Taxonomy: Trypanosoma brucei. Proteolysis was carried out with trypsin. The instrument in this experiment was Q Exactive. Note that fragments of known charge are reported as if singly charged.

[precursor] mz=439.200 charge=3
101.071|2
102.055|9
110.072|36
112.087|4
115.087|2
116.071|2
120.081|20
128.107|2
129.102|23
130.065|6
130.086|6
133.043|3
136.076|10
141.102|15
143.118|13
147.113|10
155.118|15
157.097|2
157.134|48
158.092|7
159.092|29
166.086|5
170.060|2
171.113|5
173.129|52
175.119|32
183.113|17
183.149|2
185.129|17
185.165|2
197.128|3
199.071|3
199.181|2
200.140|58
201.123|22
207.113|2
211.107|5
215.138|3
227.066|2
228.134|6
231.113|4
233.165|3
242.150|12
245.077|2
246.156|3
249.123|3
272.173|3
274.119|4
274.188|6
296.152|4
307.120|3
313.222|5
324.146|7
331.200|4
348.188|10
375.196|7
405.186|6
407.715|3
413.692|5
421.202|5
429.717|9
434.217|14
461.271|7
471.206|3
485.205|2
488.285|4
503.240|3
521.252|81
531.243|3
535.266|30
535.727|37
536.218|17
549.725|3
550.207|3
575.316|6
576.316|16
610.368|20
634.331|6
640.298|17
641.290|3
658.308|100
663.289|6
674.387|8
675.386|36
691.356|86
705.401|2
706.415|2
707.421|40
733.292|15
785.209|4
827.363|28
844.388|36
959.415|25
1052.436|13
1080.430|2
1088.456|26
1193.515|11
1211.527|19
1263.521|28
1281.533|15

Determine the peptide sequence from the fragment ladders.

Precursor: m/z 439.200; charge: 3+; neutral mass: 1314.578 Da.

Series: y; read from: C-terminus; start: water plus a proton (19.018):
y1 175.119: +156.101 = R
y2 274.188: +99.069 = V
y3 434.217: +160.029 = C(+57.02)
y4 521.252: +87.035 = S
y5 658.308: +137.056 = H
y6 844.388: +186.080 = W
y7 959.415: +115.027 = D
y8 1088.456: +129.041 = E
From the last y ion to the intact peptide (MH+): 227.13 = possibly A + R, or L/I + N, or Q + V (order not shown)

That gives <227.13>EDWHSC[Carbamidomethyl]VR; these steps do not settle the rest.

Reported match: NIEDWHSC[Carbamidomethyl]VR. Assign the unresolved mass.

The gap of 227.13 is NI, calculated 227.127.
Calculated mass 1314.578 Da; observed 1314.578 Da.

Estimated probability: 99%
Fragment assignments: y1 (175.12); y2 (274.19); y3 (434.22); y4 (521.25); y5 (658.31); y6 (844.39); y7 (959.42); y8 (1088.46); b2 (228.13); y1-NH3 (158.09); y4-H2O (503.24); y5-H2O (640.30); y6-NH3 (827.36); y6-H2O²⁺ (413.69); y7-H2O²⁺ (471.21); y8-H2O²⁺ (535.73); y8-NH3²⁺ (536.22); b2-NH3 (211.11); a2 (200.14); internal ED-H2O (227.07); internal ED (245.08); internal WH-CO (296.15); internal WH (324.15); E immonium (102.06); H immonium (110.07); R-NH3 immonium (112.09); C(cam) immonium (133.04); W immonium (159.09)